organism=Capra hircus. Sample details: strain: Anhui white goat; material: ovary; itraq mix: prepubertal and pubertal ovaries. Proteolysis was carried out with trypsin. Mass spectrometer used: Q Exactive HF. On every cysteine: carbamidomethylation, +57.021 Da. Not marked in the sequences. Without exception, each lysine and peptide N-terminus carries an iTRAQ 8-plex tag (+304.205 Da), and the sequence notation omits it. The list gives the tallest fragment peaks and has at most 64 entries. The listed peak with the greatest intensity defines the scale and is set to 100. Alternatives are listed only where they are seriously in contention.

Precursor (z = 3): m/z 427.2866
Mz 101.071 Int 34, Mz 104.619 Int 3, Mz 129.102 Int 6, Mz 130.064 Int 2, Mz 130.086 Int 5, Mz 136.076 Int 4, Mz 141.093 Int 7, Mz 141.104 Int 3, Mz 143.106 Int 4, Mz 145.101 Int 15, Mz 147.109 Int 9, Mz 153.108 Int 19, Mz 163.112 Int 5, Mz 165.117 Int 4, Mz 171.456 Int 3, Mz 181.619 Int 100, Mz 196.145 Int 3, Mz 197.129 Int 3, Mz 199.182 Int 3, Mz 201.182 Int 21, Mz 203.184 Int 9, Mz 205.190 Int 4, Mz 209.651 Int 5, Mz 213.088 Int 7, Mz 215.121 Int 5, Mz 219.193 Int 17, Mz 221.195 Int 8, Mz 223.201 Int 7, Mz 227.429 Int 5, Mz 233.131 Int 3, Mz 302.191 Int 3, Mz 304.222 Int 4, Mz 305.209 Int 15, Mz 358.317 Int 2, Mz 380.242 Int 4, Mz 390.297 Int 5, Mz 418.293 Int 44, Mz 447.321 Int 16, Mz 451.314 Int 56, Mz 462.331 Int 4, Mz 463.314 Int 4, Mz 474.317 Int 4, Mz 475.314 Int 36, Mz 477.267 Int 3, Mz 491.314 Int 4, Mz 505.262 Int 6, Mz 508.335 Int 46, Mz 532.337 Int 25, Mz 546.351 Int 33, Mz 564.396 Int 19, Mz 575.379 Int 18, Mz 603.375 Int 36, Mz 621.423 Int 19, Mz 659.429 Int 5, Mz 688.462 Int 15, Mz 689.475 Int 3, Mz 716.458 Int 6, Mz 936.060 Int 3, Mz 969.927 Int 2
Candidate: LGAGLIK
Confidence: 99%
Elemental formula: C45[13C]14H106N14[15N]2O14
Calculated mass: 1278.8485 Da
Matched intensity: 39%
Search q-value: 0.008
Precursor neutral mass: 1278.838 Da
Residues the ladder does not order: none
Fragment ions:
  305.21 whole tag
  390.30 a1
  418.29 b1
  447.32 a2
  451.31 y1
  475.31 b2
  546.35 b3
  564.40 y2
  575.38 a4
  603.38 b4
  688.46 a5
  716.46 b5